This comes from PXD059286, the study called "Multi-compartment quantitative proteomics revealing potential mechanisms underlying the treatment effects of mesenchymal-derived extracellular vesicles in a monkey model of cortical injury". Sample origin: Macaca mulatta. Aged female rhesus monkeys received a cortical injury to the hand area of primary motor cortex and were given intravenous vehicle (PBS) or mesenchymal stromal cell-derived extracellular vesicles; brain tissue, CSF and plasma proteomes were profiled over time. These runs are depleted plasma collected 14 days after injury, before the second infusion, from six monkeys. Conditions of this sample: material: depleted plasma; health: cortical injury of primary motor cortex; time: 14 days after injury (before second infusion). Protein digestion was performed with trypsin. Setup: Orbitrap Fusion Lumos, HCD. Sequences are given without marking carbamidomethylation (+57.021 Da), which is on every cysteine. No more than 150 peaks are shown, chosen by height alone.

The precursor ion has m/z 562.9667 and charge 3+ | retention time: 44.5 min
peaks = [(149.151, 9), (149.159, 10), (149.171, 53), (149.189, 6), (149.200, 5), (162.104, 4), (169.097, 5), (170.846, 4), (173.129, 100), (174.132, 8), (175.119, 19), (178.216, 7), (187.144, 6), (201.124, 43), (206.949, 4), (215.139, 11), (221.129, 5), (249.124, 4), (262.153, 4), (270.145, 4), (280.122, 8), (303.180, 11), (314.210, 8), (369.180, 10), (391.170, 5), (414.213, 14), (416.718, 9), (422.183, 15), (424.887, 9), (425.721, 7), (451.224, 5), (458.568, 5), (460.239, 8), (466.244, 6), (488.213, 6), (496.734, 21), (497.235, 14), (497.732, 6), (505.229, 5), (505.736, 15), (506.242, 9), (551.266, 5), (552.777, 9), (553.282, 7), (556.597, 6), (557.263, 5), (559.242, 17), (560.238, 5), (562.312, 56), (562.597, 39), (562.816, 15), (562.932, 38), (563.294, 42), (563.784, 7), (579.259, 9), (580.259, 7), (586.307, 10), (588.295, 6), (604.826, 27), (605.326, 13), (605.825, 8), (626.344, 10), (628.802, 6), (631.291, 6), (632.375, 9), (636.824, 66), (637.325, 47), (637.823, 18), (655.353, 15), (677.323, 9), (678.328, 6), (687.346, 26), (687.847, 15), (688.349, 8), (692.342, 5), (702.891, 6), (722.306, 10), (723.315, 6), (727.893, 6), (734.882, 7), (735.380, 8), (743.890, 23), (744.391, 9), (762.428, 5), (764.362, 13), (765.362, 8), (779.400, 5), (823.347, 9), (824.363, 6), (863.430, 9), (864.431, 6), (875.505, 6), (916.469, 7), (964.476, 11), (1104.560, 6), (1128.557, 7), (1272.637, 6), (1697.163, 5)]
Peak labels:
a2 173.13
a2 M+1 174.13
y1 175.12
b2 201.12
TPA internal 270.15
b3 314.21
y13^3 458.57
y10^2 552.78
y10^2 M+1 553.28
y11^2 588.30
y12-CH4SO^2 604.83
y12-CH4SO^2 M+1 605.33
y12-CH4SO^2 M+2 605.83
y6 632.38
y12^2 636.82
y12^2 M+1 637.33
y12^2 M+2 637.82
y13^2 687.35
y13^2 M+1 687.85
y13^2 M+2 688.35
y14-H2O^2 734.88
y14-NH3^2 735.38
y14^2 743.89
y14^2 M+1 744.39
y8 916.47
y10 1104.56
y12 1272.64
Potential peptides:
1) TVLTPATSHM[+15.9949]GSVTIR (prob. 0.99)
Modified residues: oxidation on M10
Elemental formula: C71H123N21O24S
Calculated mass: 1685.8771 Da
Precursor error: +0.7 ppm
Explained intensity: 40%
Order taken from the database: T1-V2, T7-S8, H9-M10, G11-I15